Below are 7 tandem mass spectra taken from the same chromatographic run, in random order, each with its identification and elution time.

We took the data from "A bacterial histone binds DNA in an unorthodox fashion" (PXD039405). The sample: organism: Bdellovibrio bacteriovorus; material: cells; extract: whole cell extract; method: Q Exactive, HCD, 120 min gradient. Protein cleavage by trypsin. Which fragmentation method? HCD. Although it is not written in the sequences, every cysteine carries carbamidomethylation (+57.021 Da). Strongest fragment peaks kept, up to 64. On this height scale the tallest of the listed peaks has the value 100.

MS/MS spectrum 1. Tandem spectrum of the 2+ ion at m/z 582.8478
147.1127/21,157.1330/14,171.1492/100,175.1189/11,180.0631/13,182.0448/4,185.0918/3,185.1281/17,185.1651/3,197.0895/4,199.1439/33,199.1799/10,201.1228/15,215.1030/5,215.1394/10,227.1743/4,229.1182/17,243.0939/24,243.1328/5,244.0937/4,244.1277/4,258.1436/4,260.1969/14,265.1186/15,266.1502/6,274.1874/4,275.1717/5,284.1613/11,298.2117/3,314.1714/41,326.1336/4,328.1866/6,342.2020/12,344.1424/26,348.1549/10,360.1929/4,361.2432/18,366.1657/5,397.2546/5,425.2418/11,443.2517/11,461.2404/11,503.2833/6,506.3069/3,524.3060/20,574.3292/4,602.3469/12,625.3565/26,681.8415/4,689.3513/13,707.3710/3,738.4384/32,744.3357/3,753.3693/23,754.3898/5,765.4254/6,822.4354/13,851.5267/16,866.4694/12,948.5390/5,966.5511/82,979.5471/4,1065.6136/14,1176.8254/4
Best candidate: VVDLLTYTIK
Est. probability: 0.99
Lower-ranked matches: none
Annotated peaks:
a2: 171.1492
y8: 966.5511
b3: 314.1714
b2: 199.1439
y6: 738.4384
y5: 625.3565
y1: 147.1127
y4: 524.3060
y3: 361.2432
DL internal: 229.1182
y7: 851.5267
DL-CO internal: 201.1228
TY internal: 265.1186
y2: 260.1969
y9: 1065.6136
DLL internal: 342.2020
DLLT internal: 443.2517
TYT-H2O internal: 348.1549
LT internal: 215.1394
LL-CO internal: 199.1799
VDL internal: 328.1866
y8-H2O: 948.5390
VD internal: 215.1030
TYT internal: 366.1657
LL internal: 227.1743
precursor-NH3++: 574.3292
Eluted at 120.6 min

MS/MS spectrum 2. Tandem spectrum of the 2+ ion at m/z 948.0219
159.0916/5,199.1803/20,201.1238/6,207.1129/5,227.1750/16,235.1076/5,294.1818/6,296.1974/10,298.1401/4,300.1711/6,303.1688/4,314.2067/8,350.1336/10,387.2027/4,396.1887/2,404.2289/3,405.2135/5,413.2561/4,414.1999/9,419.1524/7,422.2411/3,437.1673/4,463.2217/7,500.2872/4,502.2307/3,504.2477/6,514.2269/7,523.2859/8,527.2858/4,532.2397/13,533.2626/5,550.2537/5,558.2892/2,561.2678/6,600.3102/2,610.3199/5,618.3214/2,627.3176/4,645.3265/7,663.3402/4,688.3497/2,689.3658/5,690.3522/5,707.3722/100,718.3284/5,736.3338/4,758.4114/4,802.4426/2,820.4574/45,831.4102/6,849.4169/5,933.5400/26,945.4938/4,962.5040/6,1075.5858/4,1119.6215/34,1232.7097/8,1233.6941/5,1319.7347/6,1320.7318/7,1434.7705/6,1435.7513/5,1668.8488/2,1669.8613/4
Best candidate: LLSFDSLWILPSTQFK
Est. probability: 0.99
Lower-ranked matches: none
Annotated peaks:
y6: 707.3722
y7: 820.4574
y9: 1119.6215
y8: 933.5400
a2: 199.1803
b2: 227.1750
SFD internal: 350.1336
b3-H2O: 296.1974
PSTQ internal: 414.1999
y4: 523.2859
b3: 314.2067
y10: 1232.7097
b6-H2O: 645.3265
y11 isotope: 1320.7318
LSFD internal: 463.2217
y2: 294.1818
PSTQF internal: 561.2678
LS internal: 201.1238
LW internal: 300.1711
y11: 1319.7347
y12: 1434.7705
b8: 962.5040
y5: 610.3199
SF internal: 235.1076
y6-H2O: 689.3658
y3-NH3: 405.2135
y6-NH3: 690.3522
immonium W: 159.0916
SF-CO internal: 207.1129
SFDS internal: 437.1673
SLWI internal: 500.2872
b6: 663.3402
SLW internal: 387.2027
LWI internal: 413.2561
b9: 1075.5858
b7-H2O: 758.4114
y3: 422.2411
DSLW internal: 502.2307
y3-H2O: 404.2289
b5-H2O: 558.2892
y7-H2O: 802.4426
y14: 1668.8488
Eluted at 141.1 min

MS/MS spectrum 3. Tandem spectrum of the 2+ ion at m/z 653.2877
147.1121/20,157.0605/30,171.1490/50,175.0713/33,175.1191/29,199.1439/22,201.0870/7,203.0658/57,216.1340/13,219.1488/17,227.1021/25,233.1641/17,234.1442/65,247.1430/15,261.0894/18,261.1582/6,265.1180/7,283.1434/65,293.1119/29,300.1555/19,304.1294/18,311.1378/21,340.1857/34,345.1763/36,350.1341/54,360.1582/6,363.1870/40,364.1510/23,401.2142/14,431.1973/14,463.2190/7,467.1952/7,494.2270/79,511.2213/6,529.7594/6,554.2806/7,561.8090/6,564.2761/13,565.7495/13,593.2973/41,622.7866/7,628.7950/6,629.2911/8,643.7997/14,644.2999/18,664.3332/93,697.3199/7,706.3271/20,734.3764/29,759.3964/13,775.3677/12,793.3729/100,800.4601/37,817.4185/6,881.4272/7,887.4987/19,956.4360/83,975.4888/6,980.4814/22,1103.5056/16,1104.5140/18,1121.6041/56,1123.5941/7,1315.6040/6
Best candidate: SDFYEAVMESK
Est. probability: 0.99
Lower-ranked matches: none
Annotated peaks:
y7: 793.3729
y6: 664.3332
y8: 956.4360
y4: 494.2270
FY-CO internal: 283.1434
y2: 234.1442
b2: 203.0658
b3: 350.1341
y5: 593.2973
y3: 363.1870
y3-H2O: 345.1763
a2: 175.0713
YE internal: 293.1119
YEA internal: 364.1510
FY internal: 311.1378
y1: 147.1121
EAV internal: 300.1555
y9 isotope: 1104.5140
ME internal: 261.0894
y9: 1103.5056
EAVM internal: 431.1973
y2-H2O: 216.1340
y7-H2O: 775.3677
EA internal: 201.0870
YEAV internal: 463.2190
YE-CO internal: 265.1180
FYEA internal: 511.2213
VME internal: 360.1582
Eluted at 104.6 min

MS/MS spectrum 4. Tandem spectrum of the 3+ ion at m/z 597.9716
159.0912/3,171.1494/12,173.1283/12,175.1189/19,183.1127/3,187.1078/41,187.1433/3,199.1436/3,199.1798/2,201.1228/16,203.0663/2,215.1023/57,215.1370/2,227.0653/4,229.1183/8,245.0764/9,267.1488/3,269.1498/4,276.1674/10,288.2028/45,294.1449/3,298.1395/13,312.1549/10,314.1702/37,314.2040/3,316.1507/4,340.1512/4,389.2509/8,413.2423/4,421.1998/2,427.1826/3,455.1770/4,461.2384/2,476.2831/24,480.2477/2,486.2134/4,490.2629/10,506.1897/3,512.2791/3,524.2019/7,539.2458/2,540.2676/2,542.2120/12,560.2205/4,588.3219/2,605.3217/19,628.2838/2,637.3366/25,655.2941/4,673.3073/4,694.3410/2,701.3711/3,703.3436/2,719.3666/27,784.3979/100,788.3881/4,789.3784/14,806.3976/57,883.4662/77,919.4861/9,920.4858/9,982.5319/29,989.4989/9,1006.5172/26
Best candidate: EDIDSLLSLSNESLTR
Est. probability: 0.99
Lower-ranked matches: none
Annotated peaks:
y7: 806.3976
y6: 719.3666
y9: 1006.5172
y4: 476.2831
y5: 605.3217
y1: 175.1189
y7-NH3: 789.3784
IDS-H2O internal: 298.1395
b5-H2O: 542.2120
y2: 276.1674
y8 isotope: 920.4858
y9-NH3: 989.4989
y8: 919.4861
b2: 245.0764
y3: 389.2509
b3-H2O: 340.1512
b4-H2O: 455.1770
y7-H2O: 788.3881
b6-H2O: 655.2941
b2-H2O: 227.0653
b6: 673.3073
IDS internal: 316.1507
b5: 560.2205
Probably mixed in: DVVVFFSDIR/2 at m/z 598.82, with b2 215.1023, y2 288.2028, b3 314.1702, b4 413.2423, y4 490.2629, y6 784.3979, y7 883.4662, y8 982.5319
Eluted at 130.9 min

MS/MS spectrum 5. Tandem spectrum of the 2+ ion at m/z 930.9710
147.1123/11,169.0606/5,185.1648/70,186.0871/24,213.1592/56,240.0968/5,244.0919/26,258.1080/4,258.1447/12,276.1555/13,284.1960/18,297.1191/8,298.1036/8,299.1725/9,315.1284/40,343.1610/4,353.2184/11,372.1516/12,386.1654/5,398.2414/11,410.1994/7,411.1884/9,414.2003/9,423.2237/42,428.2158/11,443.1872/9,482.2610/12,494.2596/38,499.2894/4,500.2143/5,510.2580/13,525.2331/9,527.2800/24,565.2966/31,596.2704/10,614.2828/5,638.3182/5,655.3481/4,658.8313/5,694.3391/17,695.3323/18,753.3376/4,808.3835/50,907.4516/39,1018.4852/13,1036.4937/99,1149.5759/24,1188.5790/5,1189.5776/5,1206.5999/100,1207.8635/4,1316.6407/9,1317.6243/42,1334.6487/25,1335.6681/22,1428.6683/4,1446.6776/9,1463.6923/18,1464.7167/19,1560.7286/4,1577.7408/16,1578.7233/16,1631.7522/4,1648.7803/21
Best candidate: VIANEQGIEVNEAAFEK
Est. probability: 0.99
Lower-ranked matches: none
Annotated peaks:
y11: 1206.5999
y9: 1036.4937
a2: 185.1648
b2: 213.1592
y7: 808.3835
y12-NH3: 1317.6243
y3: 423.2237
ANE internal: 315.1284
y8: 907.4516
y4: 494.2596
y5: 565.2966
NE internal: 244.0919
y12: 1334.6487
b5: 527.2800
y10: 1149.5759
AN internal: 186.0871
y15: 1648.7803
b3: 284.1960
b7-NH3: 695.3323
y13: 1463.6923
y6: 694.3391
y14: 1577.7408
b5-NH3: 510.2580
y2: 276.1555
y9-H2O: 1018.4852
y2-H2O: 258.1447
NEQ internal: 372.1516
IANE internal: 428.2158
b4: 398.2414
y1: 147.1123
ANEQ internal: 443.1872
y13-NH3: 1446.6776
y12-H2O: 1316.6407
VNEA internal: 414.2003
IAN internal: 299.1725
ANE-H2O internal: 297.1191
EQ-H2O internal: 240.0968
b6-NH3: 638.3182
y12-H2O++: 658.8313
y11-NH3: 1189.5776
NEAA internal: 386.1654
y11-H2O: 1188.5790
EQ internal: 258.1080
y15-NH3: 1631.7522
EVN internal: 343.1610
y14-NH3: 1560.7286
a5: 499.2894
Eluted at 96.3 min

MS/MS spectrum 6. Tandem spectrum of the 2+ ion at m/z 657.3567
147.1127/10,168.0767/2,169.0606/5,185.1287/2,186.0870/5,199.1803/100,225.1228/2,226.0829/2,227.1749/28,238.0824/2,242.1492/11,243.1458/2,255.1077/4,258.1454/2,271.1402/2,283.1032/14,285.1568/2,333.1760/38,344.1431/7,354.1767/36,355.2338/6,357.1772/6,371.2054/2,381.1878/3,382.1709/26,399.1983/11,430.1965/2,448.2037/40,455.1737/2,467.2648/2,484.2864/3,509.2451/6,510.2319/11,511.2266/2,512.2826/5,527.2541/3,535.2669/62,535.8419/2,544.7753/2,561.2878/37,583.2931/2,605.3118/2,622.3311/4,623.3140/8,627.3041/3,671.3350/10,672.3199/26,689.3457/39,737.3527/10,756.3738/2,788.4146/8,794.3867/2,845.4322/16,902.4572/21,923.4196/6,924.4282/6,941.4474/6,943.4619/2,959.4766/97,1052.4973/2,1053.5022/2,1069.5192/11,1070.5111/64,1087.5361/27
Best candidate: LIQGGGVQIDGEK
Est. probability: 0.99
Lower-ranked matches: none
Annotated peaks:
a2: 199.1803
y10: 959.4766
y11-NH3: 1070.5111
y11-H2O++: 535.2669
y4: 448.2037
y6: 689.3457
y3: 333.1760
y5: 561.2878
b2: 227.1749
y11: 1087.5361
y6-NH3: 672.3199
y9: 902.4572
y8: 845.4322
IQ internal: 242.1492
y11-H2O: 1069.5192
y1: 147.1127
y6-H2O: 671.3350
y7: 788.4146
b3: 355.2338
QID internal: 357.1772
QG internal: 186.0870
y2-H2O: 258.1454
GGGV internal: 271.1402
y4-H2O: 430.1965
GVQ internal: 285.1568
Eluted at 67.7 min

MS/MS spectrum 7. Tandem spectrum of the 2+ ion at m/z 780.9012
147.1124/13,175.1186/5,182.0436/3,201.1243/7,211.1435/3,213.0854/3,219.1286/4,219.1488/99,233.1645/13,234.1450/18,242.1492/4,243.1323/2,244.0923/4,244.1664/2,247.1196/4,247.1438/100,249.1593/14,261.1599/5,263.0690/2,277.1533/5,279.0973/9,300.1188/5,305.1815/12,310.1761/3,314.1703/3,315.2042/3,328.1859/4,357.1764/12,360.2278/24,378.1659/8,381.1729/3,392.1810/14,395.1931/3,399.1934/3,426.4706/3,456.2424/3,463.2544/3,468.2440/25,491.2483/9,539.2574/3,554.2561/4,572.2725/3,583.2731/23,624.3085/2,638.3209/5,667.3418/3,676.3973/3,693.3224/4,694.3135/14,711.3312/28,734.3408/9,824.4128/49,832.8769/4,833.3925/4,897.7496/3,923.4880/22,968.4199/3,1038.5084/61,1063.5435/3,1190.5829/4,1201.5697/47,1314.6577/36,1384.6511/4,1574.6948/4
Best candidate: VFLYDVLQDYASK
Est. probability: 0.99
Lower-ranked matches: none
Annotated peaks:
b2: 247.1438
a2: 219.1488
y9: 1038.5084
y7: 824.4128
y10: 1201.5697
y11: 1314.6577
y6: 711.3312
y4: 468.2440
b3: 360.2278
y5: 583.2731
y8: 923.4880
y2: 234.1450
LYD internal: 392.1810
LY-CO internal: 249.1593
FL-CO internal: 233.1645
y1: 147.1124
LQD internal: 357.1764
y3: 305.1815
YD internal: 279.0973
LYDV internal: 491.2483
YDV internal: 378.1659
FL internal: 261.1599
LY internal: 277.1533
b5: 638.3209
y6-H2O: 693.3224
LQ internal: 242.1492
DVL internal: 328.1859
QD internal: 244.0923
DVLQ internal: 456.2424
Eluted at 132.4 min